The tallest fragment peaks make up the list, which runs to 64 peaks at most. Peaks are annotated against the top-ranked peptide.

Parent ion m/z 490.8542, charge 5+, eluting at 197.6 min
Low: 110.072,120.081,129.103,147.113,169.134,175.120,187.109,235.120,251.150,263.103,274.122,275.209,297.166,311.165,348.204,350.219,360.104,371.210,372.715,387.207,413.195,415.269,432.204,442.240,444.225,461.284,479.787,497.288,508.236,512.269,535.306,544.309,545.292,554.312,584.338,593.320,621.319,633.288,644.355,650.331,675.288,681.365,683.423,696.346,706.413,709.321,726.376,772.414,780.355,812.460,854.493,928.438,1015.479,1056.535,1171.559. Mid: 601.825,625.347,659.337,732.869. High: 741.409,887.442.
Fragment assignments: [(147.113, "y_1"), (275.209, "y_2"), (415.269, "y_7^2+"), (479.787, "y_8^2+"), (544.309, "y_9^2+"), (601.825, "y_10^2+"), (659.337, "y_11^2+"), (732.869, "y_12^2+"), (350.219, "b_3"), (497.288, "b_4"), (554.312, "b_5"), (625.347, "b_6"), (772.414, "b_7"), (887.442, "b_8"), (444.225, "b_8^2+"), (129.103, "y_1-18"), (535.306, "y_9-18^2+"), (593.320, "y_10-17^2+"), (650.331, "y_11-18^2+"), (263.103, "internal FD"), (360.104, "internal DDE"), (413.195, "internal HFGA"), (442.240, "internal VREG"), (110.072, "Imm-H"), (120.081, "Imm-F")]
Rank 1: LVHFGAFDVFDDEEVREGLKK
Est. probability: 99%
PTMs: none; Share of listed intensity explained: 46%; From protein: Glutaredoxin domain-containing protein (BN1205_035940, B9PNS0); Residues: 176-196; Measured neutral mass: 2449.235 Da; Order not fixed by the main ion series: L1-H3, V15-L19

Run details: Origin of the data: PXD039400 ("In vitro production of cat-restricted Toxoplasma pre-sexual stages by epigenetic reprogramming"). The study's record names Homo sapiens and Toxoplasma gondii RH. The digest was prepared with trypsin. The mass spectrometer used for acquisition was Q Exactive HF.